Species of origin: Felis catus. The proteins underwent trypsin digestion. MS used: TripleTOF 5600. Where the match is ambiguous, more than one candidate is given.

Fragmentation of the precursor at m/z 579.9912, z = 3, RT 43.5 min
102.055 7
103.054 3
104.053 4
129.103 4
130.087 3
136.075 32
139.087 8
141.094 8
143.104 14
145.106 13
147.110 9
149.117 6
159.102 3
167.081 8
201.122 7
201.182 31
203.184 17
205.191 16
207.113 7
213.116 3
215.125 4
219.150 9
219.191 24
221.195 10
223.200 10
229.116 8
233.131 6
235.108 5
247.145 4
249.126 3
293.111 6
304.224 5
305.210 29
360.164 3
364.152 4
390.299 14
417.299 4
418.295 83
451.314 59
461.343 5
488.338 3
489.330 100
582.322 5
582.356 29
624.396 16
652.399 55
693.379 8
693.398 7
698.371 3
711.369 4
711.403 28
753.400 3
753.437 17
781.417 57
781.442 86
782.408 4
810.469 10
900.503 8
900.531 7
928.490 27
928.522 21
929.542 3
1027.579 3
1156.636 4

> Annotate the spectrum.
y1 451.314
y2 582.356
y3 711.403
y4 810.469
b1 418.295
b2 489.330
b3 652.399
b4 781.442
b5 928.522
b6 1027.579
b7 1156.636
y3-H2O 693.398
a1 390.299
a2 461.343
a3 624.396
internal-AY-CO 207.113
internal-FV-CO 219.150
internal-AY 235.108
internal-FV 247.145
internal-AYE 364.152
Imm-E 102.055
Imm-M 104.053
Imm-Y 136.075

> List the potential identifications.
[iTRAQ8plex]-IAYEFVEMK[iTRAQ8plex]
Chance of being right: 99%

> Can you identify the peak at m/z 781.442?
At m/z 781.442: b4, corresponding to the first 4 residues (IAYE), charge 1+.

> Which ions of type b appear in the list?
b1, b2, b3, b4, b5, b6 and b7.

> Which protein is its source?
adenosine deaminase (ADA, A0ABI7YGA6), residues 82 to 90.